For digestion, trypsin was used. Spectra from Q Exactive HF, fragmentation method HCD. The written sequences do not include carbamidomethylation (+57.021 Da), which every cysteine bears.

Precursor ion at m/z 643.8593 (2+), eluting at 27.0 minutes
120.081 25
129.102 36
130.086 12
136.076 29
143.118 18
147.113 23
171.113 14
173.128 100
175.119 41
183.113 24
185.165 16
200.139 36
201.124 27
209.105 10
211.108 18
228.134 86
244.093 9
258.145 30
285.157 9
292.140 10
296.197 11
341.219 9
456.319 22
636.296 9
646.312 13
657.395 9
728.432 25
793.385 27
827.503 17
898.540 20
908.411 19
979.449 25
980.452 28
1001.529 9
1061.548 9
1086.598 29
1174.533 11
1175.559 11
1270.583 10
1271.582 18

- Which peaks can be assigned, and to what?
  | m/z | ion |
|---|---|
| 147.11 | y1 +K |
| 456.32 | y4 +PLV |
| 657.40 | y6 +NS |
| 728.43 | y7 +A |
| 827.50 | y8 +V |
| 898.54 | y9 +A |
| 1086.60 | y11 +GM |
| 201.12 | b2 +TV |
| 258.15 | b3 +G |
| 129.10 | y1-H2O |
| 130.09 | y1-NH3 |
| 183.11 | b2-H2O |
| 173.13 | a2 |
| 285.16 | VAN internal |

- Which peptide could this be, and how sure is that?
  1. TVGMAVANSPLVK 99%

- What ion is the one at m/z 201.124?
  The annotation at m/z 201.124 is b2, which stands for the first 2 residues (TV), charge 1+.

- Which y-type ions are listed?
  y1, y4, y6, y7, y8, y9 and y11.

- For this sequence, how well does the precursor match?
  The deviation from the calculated m/z of 643.8605 is -1.8 ppm.

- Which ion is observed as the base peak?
  m/z 173.128 represents a2, namely the first 2 residues (TV), charge 1+, minus CO.